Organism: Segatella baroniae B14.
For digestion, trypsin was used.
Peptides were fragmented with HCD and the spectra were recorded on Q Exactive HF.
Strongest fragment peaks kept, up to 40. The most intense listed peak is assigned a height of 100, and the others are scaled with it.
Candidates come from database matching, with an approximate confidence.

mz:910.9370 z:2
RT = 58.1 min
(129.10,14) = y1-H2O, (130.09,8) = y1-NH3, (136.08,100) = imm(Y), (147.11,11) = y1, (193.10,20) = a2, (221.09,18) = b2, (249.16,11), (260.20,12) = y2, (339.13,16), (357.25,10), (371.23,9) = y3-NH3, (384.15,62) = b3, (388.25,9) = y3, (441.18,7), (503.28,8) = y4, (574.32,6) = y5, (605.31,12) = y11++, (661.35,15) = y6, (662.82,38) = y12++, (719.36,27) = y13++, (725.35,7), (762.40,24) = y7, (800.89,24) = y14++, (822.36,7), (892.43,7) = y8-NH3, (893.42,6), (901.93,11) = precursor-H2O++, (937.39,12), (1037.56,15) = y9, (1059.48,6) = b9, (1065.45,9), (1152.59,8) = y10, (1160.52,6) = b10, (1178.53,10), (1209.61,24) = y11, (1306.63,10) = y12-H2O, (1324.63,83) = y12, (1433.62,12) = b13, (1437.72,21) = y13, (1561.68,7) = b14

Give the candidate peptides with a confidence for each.
GYYLN[+0.9840]GDKFTSADQLK
Estimated confidence: 0.99
Next best: -

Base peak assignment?
Identity of m/z 136.08: imm(Y) - the immonium ion of tyrosine.

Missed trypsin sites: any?
Missed cleavage count: 1; located after K8.

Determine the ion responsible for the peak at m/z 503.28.
That's y4 at m/z 503.28, in other words the last 4 residues (DQLK), charge 1+.

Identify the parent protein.
Putative lipoprotein (PBR_1847, D8DUU4), residues 238 to 253.